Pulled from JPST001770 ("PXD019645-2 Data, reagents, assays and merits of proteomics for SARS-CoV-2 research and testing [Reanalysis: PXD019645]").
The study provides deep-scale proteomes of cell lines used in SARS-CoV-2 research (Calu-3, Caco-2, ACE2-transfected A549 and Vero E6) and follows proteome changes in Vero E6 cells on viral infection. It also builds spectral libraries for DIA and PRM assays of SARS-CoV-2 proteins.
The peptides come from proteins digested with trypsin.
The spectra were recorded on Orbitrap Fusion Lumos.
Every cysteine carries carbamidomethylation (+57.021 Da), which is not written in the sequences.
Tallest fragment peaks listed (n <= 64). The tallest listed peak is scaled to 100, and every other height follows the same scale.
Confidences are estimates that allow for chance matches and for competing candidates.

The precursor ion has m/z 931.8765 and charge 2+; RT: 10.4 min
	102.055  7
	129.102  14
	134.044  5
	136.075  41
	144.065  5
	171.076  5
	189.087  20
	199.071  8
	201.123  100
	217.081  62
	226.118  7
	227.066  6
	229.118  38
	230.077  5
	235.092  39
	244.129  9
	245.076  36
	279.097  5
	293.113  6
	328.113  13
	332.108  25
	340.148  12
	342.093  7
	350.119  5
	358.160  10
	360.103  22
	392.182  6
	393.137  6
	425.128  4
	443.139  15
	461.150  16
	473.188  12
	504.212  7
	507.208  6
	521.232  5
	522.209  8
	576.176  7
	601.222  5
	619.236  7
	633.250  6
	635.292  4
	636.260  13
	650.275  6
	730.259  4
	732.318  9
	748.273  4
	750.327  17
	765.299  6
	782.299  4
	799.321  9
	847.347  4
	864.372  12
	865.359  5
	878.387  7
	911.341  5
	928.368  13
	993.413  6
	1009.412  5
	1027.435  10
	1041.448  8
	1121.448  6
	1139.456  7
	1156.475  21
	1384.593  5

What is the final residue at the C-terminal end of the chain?
The residue is aspartate (D).

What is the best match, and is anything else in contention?
1. DIYDKDNYELDEDTD, 99%

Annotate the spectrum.
134.044 is y1+, 235.092 is y2+, 350.119 is y3+, 229.118 is b2+, 392.182 is b3+, 507.208 is b4+, 750.327 is b6+, 864.372 is b7+, 1027.435 is b8+, 1156.475 is b9+, 1384.593 is b11+, 865.359 is b14++, 217.081 is y2-H2O+, 332.108 is y3-H2O+, 461.150 is y4-H2O+, 576.176 is y5-H2O+, 732.318 is b6-H2O+, 847.347 is b7-NH3+, 1139.456 is b9-NH3+, 201.123 is a2+, 227.066 is internal DE-H2O, 230.077 is internal DN, 244.129 is internal DK, 245.076 is internal DE, 279.097 is internal YD, 293.113 is internal YE, 340.148 is internal ELD-H2O, 342.093 is internal DED-H2O, 358.160 is internal ELD, 360.103 is internal DED, 393.137 is internal DNY, 473.188 is internal LDED, 521.232 is internal KDNY, 102.055 is immonium E, 136.075 is immonium Y

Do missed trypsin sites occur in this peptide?
The missed-cleavage count is 1, with no cut after K5.

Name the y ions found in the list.
y1, y2 and y3.

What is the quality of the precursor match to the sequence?
The calculated m/z comes out at 931.8762, for an error of +0.4 ppm.